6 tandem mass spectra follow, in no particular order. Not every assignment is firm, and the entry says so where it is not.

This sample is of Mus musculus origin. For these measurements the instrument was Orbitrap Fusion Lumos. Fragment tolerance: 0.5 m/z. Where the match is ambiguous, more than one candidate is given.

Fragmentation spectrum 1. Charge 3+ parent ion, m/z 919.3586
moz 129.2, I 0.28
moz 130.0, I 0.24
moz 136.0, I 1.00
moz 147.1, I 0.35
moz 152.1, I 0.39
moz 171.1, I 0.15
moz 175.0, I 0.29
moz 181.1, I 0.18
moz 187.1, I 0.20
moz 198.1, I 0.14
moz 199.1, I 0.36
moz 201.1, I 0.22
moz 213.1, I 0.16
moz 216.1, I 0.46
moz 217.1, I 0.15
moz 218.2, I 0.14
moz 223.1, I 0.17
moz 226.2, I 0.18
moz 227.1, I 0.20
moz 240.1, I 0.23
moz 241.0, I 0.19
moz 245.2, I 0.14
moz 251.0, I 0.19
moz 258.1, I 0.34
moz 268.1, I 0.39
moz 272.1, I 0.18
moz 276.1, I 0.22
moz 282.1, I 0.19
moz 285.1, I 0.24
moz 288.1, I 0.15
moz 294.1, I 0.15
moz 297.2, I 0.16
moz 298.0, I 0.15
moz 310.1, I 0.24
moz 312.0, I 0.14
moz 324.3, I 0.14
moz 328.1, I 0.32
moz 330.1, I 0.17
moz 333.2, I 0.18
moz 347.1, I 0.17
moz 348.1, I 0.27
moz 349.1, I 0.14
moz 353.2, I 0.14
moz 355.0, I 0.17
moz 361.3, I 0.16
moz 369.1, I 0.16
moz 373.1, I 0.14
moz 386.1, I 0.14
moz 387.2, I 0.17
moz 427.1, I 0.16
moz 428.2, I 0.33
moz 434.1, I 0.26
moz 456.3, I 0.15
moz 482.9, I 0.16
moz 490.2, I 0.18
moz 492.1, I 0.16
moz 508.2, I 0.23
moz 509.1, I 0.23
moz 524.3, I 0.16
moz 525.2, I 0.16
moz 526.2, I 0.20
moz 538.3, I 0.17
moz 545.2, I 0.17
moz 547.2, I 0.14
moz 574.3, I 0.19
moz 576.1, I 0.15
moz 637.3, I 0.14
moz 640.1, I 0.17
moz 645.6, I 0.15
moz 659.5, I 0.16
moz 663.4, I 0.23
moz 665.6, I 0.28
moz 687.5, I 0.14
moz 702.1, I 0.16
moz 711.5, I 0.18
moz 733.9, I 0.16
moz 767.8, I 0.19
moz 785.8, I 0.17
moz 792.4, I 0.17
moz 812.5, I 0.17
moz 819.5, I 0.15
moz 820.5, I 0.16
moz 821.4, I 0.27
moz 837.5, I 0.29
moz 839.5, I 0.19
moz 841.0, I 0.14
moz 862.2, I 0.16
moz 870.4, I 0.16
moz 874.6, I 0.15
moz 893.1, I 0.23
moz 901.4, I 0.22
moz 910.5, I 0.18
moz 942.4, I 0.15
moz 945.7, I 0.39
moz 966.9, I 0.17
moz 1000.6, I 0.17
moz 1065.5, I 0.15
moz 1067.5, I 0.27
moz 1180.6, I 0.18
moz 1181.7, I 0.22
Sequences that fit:
- SQS[Phospho]EEQSEAS[Phospho]SEHLEQFTQSAEK	0.35
- SQS[Phospho]EEQSEASS[Phospho]EHLEQFTQSAEK	0.20
- SQSEEQS[Phospho]EAS[Phospho]SEHLEQFTQSAEK	0.15
- SQS[Phospho]EEQS[Phospho]EASSEHLEQFTQSAEK	0.10
Positional isomers that this scan does not fully resolve.
Peak identities for the first candidate:
147.1: y1
276.1: y2
434.1: y4
663.4: y6
1067.5: y9
1180.6: y10
659.5: y11 2+
216.1: b2
330.1: y3-NH3
945.7: y17-H3PO4 2+
198.1: b2-H2O
199.1: b2-NH3

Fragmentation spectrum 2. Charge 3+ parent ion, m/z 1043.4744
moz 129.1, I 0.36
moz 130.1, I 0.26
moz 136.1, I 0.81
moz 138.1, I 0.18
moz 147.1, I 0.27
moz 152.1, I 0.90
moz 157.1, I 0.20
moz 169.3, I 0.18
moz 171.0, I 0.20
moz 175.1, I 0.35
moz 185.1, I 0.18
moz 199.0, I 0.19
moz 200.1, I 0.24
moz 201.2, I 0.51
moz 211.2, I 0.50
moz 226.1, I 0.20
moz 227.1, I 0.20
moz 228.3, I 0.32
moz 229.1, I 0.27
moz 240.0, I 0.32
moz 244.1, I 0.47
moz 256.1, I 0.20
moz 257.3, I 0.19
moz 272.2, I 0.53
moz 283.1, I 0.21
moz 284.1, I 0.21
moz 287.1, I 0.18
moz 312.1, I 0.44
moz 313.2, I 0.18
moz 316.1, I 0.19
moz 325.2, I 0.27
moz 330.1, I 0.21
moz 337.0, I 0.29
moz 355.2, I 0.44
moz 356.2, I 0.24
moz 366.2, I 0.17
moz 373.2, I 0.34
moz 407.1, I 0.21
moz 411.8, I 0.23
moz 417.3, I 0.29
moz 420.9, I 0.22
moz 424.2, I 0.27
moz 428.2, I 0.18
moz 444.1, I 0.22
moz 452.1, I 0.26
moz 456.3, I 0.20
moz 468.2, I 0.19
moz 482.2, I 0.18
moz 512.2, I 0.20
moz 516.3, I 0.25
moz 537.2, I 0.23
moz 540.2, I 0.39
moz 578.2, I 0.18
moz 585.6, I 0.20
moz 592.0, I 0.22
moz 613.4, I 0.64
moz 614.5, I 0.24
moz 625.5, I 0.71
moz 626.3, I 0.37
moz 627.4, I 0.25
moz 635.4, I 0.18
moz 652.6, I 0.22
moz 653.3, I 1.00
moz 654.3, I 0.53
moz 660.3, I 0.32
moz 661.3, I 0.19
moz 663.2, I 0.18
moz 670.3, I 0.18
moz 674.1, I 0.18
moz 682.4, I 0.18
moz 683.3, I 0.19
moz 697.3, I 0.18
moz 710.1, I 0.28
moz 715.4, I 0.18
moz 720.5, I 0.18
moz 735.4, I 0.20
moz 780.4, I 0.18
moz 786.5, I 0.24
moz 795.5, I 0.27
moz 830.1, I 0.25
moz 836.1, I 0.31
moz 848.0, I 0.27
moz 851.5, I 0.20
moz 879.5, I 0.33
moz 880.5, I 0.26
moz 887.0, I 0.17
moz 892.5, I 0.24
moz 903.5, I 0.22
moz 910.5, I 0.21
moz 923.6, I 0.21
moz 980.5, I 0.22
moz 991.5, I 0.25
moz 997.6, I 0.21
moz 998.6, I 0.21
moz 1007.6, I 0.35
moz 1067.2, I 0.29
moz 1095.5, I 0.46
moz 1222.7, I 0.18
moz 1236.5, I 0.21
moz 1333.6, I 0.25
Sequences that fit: not identified

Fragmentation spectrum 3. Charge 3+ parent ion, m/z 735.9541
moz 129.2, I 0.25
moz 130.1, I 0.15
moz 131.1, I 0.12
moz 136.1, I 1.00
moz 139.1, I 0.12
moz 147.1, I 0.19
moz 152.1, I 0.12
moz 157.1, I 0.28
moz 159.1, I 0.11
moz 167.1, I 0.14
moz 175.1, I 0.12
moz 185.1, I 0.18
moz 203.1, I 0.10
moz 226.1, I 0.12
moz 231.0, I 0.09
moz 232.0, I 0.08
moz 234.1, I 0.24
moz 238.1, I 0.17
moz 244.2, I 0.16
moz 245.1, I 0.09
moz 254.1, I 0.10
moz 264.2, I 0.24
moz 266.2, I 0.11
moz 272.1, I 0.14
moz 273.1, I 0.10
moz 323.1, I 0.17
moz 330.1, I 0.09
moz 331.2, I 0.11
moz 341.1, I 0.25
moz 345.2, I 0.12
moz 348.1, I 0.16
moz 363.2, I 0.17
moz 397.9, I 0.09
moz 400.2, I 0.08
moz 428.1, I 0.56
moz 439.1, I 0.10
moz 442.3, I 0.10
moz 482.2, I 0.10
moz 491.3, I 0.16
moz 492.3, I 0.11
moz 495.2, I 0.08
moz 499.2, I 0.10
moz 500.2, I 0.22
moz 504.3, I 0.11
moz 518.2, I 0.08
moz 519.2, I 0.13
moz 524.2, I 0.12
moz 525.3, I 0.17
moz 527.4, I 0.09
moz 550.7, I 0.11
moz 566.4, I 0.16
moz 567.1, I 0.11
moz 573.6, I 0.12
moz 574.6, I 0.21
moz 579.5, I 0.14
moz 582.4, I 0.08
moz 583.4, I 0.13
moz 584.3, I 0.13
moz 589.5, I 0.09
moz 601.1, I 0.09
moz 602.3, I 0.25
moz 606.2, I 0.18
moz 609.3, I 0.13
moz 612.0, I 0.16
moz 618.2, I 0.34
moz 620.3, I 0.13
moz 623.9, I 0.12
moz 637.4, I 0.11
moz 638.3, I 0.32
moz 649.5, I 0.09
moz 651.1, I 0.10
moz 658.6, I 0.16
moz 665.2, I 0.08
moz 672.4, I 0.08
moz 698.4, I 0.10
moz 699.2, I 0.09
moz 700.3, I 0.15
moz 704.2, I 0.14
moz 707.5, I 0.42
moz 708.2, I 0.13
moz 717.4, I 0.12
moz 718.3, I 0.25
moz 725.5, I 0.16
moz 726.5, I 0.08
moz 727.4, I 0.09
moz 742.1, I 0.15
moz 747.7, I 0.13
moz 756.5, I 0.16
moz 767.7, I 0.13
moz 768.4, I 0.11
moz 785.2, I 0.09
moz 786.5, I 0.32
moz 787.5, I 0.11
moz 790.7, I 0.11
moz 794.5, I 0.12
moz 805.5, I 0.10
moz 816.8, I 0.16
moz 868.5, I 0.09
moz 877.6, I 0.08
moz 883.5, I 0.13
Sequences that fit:
- GTPSSS[Phospho]PVS[Phospho]PQES[Phospho]PKHESK	0.55
- GTPSS[Phospho]SPVS[Phospho]PQES[Phospho]PKHESK	0.15
- GTPS[Phospho]SSPVS[Phospho]PQES[Phospho]PKHESK	0.10
- GT[Phospho]PSSSPVS[Phospho]PQES[Phospho]PKHESK	0.05
Positional isomers that this scan does not fully resolve.
Peak identities for the first candidate:
147.1: y1
234.1: y2
363.2: y3
500.2: y4
725.5: y6
623.9: y10 2+
707.5: y11 2+
805.5: y13 2+
159.1: b2
794.5: y7-H3PO4
618.2: y16-H3PO4 3+
726.5: y6 iso1

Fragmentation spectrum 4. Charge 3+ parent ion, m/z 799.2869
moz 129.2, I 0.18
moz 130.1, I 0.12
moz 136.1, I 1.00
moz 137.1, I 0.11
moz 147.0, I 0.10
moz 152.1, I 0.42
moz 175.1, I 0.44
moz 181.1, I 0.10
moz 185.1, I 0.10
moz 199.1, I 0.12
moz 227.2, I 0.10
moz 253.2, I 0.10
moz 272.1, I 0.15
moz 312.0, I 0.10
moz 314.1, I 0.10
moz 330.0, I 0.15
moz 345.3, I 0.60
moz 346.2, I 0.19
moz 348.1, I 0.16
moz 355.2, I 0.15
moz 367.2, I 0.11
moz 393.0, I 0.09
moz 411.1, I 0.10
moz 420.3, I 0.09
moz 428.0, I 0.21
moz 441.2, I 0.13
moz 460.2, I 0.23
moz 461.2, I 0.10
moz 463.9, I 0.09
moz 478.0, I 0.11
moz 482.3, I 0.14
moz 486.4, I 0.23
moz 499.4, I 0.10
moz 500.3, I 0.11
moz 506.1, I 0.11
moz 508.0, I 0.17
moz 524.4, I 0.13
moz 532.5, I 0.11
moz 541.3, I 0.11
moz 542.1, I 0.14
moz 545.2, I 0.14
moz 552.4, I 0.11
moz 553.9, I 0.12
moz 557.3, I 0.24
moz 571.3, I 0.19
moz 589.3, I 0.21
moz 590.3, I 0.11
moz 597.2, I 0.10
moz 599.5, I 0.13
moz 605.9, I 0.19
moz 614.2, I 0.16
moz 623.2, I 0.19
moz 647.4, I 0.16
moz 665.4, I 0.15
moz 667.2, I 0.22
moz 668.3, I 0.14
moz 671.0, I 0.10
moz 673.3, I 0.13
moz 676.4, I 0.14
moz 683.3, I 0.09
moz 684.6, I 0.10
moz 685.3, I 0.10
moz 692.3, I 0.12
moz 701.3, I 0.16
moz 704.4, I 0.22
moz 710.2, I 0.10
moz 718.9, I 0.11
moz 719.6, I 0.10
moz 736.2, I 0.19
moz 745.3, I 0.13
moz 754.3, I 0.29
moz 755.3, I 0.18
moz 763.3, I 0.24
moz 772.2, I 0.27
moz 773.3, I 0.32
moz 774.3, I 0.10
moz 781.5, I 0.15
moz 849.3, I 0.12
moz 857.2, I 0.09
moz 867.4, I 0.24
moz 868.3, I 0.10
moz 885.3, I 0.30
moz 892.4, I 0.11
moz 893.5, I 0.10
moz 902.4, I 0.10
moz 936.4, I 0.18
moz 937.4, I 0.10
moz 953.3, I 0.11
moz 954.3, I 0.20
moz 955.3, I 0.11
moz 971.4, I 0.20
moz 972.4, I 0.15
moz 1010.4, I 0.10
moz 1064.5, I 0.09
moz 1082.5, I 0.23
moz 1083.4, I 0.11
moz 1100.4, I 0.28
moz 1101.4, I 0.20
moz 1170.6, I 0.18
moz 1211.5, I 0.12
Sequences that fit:
- EDSTHDSLSQES[Phospho]ES[Phospho]DEDGIR	0.99
Modified residues: phosphorylation on S12 and phosphorylation on S14
Mass error: +0.6 ppm
Peak identities:
175.1: y1
345.3: y3
460.2: y4
589.3: y5
704.4: y6
685.3: b6
772.2: b7
885.3: b8
1100.4: b10
763.3: b13 2+
571.3: y5-H2O
773.3: y7-H3PO4
902.4: y8-H3PO4
314.1: b3-H2O
667.2: b6-H2O
867.4: b8-H2O
954.3: b9-H2O
1082.5: b10-H2O
1211.5: b11-H2O
754.3: b7-H2O or b13-H2O 2+
774.3: y7-H3PO4 iso1
868.3: b8-H2O iso1
955.3: b9-H2O iso1
1083.4: b10-H2O iso1
1101.4: b10 iso1

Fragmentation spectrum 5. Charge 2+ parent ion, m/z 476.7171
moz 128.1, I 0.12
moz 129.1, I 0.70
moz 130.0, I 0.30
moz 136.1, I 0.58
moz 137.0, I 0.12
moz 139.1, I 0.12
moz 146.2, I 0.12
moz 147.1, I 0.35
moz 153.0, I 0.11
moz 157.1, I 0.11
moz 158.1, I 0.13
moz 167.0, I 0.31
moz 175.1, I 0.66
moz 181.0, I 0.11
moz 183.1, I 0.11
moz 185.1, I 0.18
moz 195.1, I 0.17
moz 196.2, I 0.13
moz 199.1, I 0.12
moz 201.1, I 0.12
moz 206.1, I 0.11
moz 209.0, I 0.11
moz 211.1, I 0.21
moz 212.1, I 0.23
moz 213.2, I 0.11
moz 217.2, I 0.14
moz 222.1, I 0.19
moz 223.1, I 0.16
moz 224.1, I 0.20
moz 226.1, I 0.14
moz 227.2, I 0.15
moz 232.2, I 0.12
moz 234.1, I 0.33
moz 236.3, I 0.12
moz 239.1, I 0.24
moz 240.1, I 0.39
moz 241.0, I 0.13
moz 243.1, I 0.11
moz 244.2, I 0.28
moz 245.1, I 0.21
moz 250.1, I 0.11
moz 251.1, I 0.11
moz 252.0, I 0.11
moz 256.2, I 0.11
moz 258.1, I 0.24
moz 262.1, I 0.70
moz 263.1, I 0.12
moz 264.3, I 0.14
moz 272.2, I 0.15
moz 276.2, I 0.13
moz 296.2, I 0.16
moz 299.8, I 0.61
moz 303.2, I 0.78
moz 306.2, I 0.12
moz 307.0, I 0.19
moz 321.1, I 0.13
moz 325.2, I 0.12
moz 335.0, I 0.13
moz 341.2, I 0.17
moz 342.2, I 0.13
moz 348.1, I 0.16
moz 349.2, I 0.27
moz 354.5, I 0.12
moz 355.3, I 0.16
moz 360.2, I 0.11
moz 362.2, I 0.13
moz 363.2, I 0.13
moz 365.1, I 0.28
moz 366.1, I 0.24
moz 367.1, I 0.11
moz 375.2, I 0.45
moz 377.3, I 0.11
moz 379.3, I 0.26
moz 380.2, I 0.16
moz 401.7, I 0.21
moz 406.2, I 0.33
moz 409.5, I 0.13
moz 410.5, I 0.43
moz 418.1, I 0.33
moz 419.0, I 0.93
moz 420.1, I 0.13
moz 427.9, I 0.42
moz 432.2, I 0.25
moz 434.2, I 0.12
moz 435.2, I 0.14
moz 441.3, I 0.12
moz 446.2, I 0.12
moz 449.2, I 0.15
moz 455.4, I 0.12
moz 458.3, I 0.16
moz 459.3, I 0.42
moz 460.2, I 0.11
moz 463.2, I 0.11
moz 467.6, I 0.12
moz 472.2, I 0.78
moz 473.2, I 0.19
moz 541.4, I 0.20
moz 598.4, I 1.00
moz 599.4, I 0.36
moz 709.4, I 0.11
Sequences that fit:
- QQGS[Phospho]PLSR	0.99
Modified residues: phosphorylation on S4
Mass error: +2.2 ppm
Peak identities:
175.1: y1
262.1: y2
375.2: y3
472.2: y4
598.4: y6-H3PO4
299.8: y6-H3PO4 2+
239.1: b2-H2O
240.1: b2-NH3
427.9: parent-H3PO4 2+
473.2: y4 iso1
599.4: y6-H3PO4 iso1

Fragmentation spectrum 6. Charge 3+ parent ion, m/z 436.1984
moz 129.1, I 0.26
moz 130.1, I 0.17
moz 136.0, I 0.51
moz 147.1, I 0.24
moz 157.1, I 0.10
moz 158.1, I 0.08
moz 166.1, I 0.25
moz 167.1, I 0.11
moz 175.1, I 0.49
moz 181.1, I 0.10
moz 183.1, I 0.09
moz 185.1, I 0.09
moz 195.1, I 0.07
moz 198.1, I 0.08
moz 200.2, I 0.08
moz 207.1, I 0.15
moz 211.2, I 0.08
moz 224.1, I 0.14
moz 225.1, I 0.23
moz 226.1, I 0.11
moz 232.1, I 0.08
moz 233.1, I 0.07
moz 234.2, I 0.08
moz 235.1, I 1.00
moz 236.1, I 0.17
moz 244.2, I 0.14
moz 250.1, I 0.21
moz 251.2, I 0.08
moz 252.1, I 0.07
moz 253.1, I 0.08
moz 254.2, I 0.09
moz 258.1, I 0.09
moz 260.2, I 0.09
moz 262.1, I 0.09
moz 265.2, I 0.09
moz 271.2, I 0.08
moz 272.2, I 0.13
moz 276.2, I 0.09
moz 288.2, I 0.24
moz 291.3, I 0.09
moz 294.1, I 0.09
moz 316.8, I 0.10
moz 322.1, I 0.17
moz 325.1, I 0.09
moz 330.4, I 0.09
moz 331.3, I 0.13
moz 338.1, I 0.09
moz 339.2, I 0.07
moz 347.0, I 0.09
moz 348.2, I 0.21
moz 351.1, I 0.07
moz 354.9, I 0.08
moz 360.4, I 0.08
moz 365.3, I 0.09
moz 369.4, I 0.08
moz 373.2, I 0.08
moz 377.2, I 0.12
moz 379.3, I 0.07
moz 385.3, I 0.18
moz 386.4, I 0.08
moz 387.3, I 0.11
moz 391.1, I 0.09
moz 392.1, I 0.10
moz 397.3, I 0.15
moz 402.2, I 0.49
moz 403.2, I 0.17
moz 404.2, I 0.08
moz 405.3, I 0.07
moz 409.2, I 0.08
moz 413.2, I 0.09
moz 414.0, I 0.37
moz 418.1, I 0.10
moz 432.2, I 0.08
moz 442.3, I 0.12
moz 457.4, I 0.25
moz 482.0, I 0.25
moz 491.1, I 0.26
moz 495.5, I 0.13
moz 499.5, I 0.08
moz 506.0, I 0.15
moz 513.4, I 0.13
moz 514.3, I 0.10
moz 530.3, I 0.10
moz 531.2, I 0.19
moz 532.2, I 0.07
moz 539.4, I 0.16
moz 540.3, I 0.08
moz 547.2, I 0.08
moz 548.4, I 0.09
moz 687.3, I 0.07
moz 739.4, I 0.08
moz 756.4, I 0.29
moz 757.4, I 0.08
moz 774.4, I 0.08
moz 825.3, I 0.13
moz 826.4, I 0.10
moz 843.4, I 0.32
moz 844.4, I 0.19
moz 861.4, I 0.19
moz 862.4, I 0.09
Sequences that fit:
- IPHSS[Phospho]SSENIR	0.30
- IPHSSS[Phospho]SENIR	0.30
- IPHS[Phospho]SSSENIR	0.25
- IPHSSSS[Phospho]ENIR	0.10
Positional isomers that this scan does not fully resolve.
Peak identities for the first candidate:
175.1: y1
288.2: y2
402.2: y3
211.2: b2
348.2: b3
157.1: y1-H2O
271.2: y2-NH3
687.3: y6-H2O
774.4: y7-H3PO4
861.4: y8-H3PO4
183.1: a2
403.2: y3 iso1
862.4: y8-H3PO4 iso1